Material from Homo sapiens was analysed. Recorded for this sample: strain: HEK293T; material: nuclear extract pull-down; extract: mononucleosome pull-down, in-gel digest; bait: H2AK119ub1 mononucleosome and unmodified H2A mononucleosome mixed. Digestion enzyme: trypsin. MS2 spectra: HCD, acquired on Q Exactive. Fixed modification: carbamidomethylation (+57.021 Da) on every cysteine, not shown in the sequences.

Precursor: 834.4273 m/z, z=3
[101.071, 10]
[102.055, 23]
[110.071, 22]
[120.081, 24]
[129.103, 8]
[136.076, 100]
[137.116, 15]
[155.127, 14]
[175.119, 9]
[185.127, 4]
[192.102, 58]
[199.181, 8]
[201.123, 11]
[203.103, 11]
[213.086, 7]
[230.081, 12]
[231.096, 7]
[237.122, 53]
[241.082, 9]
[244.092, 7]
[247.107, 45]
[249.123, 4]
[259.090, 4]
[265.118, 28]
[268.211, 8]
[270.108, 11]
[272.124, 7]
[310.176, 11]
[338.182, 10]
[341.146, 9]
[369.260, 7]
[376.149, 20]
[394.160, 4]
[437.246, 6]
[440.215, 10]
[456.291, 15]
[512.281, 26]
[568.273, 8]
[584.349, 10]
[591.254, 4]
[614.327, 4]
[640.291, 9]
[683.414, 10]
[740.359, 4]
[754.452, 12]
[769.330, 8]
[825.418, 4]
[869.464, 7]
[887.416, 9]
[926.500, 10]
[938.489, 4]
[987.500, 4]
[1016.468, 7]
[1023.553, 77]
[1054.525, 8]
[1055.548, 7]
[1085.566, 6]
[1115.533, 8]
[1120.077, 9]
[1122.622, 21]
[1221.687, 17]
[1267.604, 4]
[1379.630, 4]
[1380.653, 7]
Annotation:
y1 +K[+8.0142]: 155.127
y2 +L: 268.211
y3 +T: 369.260
y4 +S: 456.291
y5 +Q: 584.349
y6 +V: 683.414
y7 +A: 754.452
y9 +GD: 926.500
y10 +P: 1023.553
y10++: 512.281
y11 +V: 1122.622
y12 +V: 1221.687
b2 +YT: 265.118
b3 +E: 394.160
b10++: 591.254
b12 +VV: 1379.630
y1-H2O: 137.116
b2-H2O: 247.107
b3-H2O: 376.149
a2: 237.122
int(TV): 201.123
int(TE-CO): 203.103
int(TE-H2O): 213.086
int(TE): 231.096
int(GDA): 244.092
int(PGD): 270.108
int(VTH): 338.182
int(PGDA): 341.146
int(PGDAV): 440.215
int(PGDAVQ): 568.273
imm Q: 101.071
imm E: 102.055
imm H: 110.071
imm F: 120.081
imm Y: 136.076
Proposed sequence: YTEFDSTVTHVVVPGDAVQSTLK[+8.0142]
How sure: 0.99
Mods: a heavy SILAC label on K23
Molecular formula: C105[13C]6H173N25[15N]2O38
Error: +1.0 ppm
Matched intensity: 73%
Bonds covered: 14 of 22
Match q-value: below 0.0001
Protein match: BRCA1-associated RING domain protein 1 (BARD1, Q99728)
Taxon: Homo sapiens
Observed mass: 2500.260 Da